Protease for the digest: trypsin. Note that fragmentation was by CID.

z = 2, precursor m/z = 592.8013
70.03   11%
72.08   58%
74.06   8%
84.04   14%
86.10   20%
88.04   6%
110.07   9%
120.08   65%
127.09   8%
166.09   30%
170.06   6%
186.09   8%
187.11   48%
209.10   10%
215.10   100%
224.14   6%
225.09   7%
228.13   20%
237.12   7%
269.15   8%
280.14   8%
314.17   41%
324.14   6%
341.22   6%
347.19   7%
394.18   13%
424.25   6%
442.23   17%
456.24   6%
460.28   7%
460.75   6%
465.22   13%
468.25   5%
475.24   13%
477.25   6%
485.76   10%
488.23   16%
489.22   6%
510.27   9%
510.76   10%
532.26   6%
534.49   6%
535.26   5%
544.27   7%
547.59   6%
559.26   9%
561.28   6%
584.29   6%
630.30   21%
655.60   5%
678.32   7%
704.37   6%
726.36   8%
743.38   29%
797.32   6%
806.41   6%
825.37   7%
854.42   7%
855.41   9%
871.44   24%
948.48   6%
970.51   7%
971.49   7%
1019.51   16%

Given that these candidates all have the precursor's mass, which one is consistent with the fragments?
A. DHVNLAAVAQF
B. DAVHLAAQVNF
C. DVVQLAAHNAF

Answer: C (DVVQLAAHNAF). Matched b and y ion counts: 3 for A, 4 for B and 16 for C.

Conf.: strong
Ions assigned: b2 215.10; immonium F 120.08; immonium V 72.08; a2 187.11; b3 314.17; y1 166.09; y7 743.38; y8 871.44; y6 630.30; immonium L/I 86.10; internal VQ 228.13; b4 442.23; y4 488.23; b10 1019.51; immonium Q-17 84.04; internal AAHN 394.18; y9^2+ 485.76; immonium H 110.07; y5 559.26; b10^2+ 510.27; internal NA 186.09; y7-17 726.36; y5^2+ 280.14; y2 237.12; y9 970.51; y8-17 854.42; b9 948.48; p-17^2+ 584.29; internal VQL 341.22; y9-17^2+ 477.25; a1 88.04